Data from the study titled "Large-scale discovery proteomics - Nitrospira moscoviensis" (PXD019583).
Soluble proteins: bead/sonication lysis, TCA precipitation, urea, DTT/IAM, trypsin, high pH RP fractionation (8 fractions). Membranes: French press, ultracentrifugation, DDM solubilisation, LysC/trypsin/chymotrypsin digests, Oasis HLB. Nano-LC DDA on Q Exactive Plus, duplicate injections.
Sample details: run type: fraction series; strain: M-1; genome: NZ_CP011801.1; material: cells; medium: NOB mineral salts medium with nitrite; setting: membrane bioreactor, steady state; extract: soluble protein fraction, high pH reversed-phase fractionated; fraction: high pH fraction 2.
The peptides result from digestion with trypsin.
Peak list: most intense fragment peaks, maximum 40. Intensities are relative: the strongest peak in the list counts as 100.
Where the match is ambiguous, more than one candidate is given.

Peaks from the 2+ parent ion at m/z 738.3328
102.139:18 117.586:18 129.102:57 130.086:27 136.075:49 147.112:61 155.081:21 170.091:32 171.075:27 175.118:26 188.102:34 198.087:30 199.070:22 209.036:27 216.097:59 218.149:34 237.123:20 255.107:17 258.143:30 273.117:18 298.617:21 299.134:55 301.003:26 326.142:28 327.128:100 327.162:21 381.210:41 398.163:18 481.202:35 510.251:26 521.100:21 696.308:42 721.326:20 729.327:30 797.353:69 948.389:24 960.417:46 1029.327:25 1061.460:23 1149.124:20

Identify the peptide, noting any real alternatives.
QSGAATYTADEYAK
Probability correct: 99%

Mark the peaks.
327.128 [b4-NH3] | 797.353 [y7] | 147.112 [y1] | 216.097 [b2] | 129.102 [y1-H2O] | 136.075 [imm. Y] | 960.417 [y8] | 696.308 [y6] | 381.210 [y3] | 188.102 [a2] | 218.149 [y2] | 729.327 [prec-H2O²⁺] | 198.087 [b2-H2O] | 326.142 [b4-H2O] | 130.086 [y1-NH3] | 510.251 [y4] | 948.389 [b10-H2O] | 1061.460 [y9] | 199.070 [b2-NH3] | 273.117 [b3] | 398.163 [b5-NH3] | 255.107 [b3-H2O]

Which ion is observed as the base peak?
The ion at m/z 327.128 is b4-NH3, corresponding to the first 4 residues (QSGA), charge 1+ after loss of ammonia.

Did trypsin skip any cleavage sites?
Missed sites: 0.

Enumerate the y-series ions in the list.
y1, y2, y3, y4, y6, y7, y8 and y9.